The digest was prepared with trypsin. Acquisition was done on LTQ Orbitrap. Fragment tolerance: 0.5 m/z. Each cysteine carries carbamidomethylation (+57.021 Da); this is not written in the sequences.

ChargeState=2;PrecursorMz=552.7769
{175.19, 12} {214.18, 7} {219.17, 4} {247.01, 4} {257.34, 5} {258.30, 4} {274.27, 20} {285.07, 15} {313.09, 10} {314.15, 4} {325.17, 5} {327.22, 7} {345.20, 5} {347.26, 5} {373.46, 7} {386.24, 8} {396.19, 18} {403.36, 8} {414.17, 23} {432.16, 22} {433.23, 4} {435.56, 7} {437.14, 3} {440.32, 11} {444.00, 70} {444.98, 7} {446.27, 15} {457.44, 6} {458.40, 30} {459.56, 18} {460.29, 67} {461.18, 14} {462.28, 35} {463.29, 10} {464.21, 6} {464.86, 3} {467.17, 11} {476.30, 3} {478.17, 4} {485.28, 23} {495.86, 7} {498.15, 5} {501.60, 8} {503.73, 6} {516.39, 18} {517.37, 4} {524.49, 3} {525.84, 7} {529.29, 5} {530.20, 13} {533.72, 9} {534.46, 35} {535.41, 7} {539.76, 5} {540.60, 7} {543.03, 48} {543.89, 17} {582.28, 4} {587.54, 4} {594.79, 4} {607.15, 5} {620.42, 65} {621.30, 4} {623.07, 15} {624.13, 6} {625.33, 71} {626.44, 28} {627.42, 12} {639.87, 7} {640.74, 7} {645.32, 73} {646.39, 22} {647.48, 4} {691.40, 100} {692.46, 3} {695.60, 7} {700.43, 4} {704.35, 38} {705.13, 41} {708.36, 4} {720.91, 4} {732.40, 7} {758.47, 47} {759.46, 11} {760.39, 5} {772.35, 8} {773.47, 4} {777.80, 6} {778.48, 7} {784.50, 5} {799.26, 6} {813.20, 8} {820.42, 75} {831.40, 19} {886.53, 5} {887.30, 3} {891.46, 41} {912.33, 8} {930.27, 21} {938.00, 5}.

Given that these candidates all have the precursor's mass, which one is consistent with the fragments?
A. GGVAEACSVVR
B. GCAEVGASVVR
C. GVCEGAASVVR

Answer: A, GGVAEACSVVR. Matched b and y fragment ions: 19 for A, 12 for B and 10 for C.

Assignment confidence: 0.99
Peak labels:
175.19  y1
274.27  y2
460.29  y4
620.42  y5
691.40  y6
820.42  y7
891.46  y8
446.27  y8^2+
214.18  b3
285.07  b4
414.17  b5
485.28  b6
645.32  b7
732.40  b8
831.40  b9
396.19  b5-18
467.17  b6-18
386.24  a5
461.18  y4 M+1
621.30  y5 M+1
646.39  b7 M+1
692.46  y6 M+1